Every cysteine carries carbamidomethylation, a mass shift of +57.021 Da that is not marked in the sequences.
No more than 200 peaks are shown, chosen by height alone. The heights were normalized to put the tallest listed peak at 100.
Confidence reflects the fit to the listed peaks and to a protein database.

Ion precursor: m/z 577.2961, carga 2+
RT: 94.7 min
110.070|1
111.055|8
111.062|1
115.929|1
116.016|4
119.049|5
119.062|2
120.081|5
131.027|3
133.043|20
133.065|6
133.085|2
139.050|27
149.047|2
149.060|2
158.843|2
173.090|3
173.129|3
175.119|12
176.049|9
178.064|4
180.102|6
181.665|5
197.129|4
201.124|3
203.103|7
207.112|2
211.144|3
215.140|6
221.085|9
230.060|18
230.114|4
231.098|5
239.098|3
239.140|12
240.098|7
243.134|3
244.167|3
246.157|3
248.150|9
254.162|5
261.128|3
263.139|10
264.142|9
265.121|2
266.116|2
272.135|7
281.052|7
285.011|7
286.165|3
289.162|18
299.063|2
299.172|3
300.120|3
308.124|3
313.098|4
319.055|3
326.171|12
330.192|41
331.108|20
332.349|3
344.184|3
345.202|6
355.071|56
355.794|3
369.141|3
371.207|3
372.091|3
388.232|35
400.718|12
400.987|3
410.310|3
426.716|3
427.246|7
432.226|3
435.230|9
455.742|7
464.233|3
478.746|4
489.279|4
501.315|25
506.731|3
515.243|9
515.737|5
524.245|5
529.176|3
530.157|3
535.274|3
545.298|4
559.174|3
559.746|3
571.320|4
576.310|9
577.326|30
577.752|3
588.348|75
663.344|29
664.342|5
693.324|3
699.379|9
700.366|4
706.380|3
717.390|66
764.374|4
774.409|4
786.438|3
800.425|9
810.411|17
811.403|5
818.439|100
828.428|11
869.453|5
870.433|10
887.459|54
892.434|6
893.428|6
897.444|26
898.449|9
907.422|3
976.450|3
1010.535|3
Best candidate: [Acetyl]-TISFSSSNLR (highly likely, 85%) or [Acetyl]-TISFSSSLNR (less likely, 5%)
The order of two neighbouring residues is in doubt.
Elemental formula: C49H80N14O18
Source protein: Possible transcriptional regulatory protein (Rv0348, O06299)
Protein positions: 2-11
Peaks accounted for, taking the likeliest candidate: 120.081 -> imm. F | 175.119 -> y1 | 239.140 -> b2-H2O | 326.171 -> b3-H2O | 344.184 -> b3 | 489.279 -> y4 | 663.344 -> y6 | 664.342 -> y6 M+1 | 810.411 -> y7 | 897.444 -> y8 | 898.449 -> y8 M+1 | 1010.535 -> y9

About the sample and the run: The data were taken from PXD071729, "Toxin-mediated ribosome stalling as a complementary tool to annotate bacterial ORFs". Organism of origin: Mycobacterium tuberculosis H37Rv. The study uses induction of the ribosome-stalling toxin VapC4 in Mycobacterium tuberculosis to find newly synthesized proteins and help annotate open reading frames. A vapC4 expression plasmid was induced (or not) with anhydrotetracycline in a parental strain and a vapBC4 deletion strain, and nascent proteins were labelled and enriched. Enzymatic digestion was performed using trypsin. Mass spectrometer: Orbitrap Eclipse.